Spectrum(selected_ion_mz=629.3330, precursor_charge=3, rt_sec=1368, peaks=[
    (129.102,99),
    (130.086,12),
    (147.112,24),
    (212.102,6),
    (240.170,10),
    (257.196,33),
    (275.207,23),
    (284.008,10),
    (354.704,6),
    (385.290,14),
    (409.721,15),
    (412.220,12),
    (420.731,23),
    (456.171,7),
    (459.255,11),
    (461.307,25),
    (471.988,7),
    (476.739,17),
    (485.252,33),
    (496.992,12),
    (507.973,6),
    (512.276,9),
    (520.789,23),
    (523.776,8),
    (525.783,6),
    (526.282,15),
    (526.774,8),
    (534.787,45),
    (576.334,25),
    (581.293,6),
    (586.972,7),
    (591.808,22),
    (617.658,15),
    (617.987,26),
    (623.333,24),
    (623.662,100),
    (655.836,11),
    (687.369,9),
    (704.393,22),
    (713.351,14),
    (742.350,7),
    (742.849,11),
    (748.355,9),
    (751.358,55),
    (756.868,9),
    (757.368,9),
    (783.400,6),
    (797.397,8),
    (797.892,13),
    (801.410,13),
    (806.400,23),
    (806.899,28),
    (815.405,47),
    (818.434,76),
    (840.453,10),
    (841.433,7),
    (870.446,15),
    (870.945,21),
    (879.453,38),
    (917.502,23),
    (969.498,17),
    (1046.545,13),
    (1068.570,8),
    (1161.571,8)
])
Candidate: KKKPNEDEVNQDSVKK
Assignment confidence: 0.99
PTMs: none | Elemental formula: C79H136N24O29 | Theoretical neutral mass: 1884.9905 Da | Source protein: Uncharacterized protein KIAA1143 (KIAA1143, Q96AT1) | Stretches of unproven order: P4-E6
Fragment annotation:
147.112,y1
275.207,y2
461.307,y4
576.334,y5
704.393,y6
818.434,y7
409.721,y7++
917.502,y8
459.255,y8++
1046.545,y9
523.776,y9++
1161.571,y10
581.293,y10++
751.358,y13++
815.405,y14++
879.453,y15++
257.196,b2
129.102,b2++
385.290,b3
840.453,b7
420.731,b7++
969.498,b8
485.252,b8++
1068.570,b9
534.787,b9++
591.808,b10++
655.836,b11++
713.351,b12++
756.868,b13++
806.400,b14++
870.446,b15++
130.086,y1-NH3
687.369,y6-NH3
801.410,y7-NH3
742.350,y13-H2O++
742.849,y13-NH3++
806.899,y14-NH3++
870.945,y15-NH3++
240.170,b2-NH3
354.704,b6-NH3++
412.220,b7-NH3++
476.739,b8-NH3++
525.783,b9-H2O++
748.355,b13-NH3++
797.397,b14-H2O++
797.892,b14-NH3++
623.333,prec-H2O+++
623.662,prec-NH3+++
212.102,PN internal
456.171,PNED internal
757.368,b13++ 13C

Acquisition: The sample analysed here came from Homo sapiens. enzyme=trypsin. These are HCD spectra.